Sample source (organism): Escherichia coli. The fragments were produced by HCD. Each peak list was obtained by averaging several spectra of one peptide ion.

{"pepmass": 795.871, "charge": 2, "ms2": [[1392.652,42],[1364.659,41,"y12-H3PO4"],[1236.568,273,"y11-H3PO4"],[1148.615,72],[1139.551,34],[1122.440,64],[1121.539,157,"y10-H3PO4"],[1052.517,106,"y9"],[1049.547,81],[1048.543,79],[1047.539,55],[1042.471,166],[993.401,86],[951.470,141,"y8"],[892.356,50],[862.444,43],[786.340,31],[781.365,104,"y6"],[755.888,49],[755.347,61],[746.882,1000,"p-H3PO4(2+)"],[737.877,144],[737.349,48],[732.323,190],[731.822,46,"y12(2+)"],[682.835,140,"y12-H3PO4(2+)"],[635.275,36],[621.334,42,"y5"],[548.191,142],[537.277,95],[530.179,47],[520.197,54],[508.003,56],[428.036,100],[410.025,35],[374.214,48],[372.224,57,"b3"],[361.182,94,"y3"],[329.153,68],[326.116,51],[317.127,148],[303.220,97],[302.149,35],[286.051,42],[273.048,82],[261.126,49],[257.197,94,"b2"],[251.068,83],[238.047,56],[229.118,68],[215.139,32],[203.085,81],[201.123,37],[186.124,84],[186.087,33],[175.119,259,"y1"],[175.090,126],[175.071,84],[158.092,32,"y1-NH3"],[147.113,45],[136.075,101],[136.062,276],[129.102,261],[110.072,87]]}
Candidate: KKDS(ph)TGIC(cam)FIGER - highly likely, 90% or KKDST(ph)GIC(cam)FIGER - less likely, 10%
Formula: C64H108N19O24PS; Matched intensity: 40%; Cleavages seen: 9 of 12; From protein: tRNA-specific 2-thiouridylase MnmA (mnmA, P25745); Position in protein: 192-204; Organism: Escherichia coli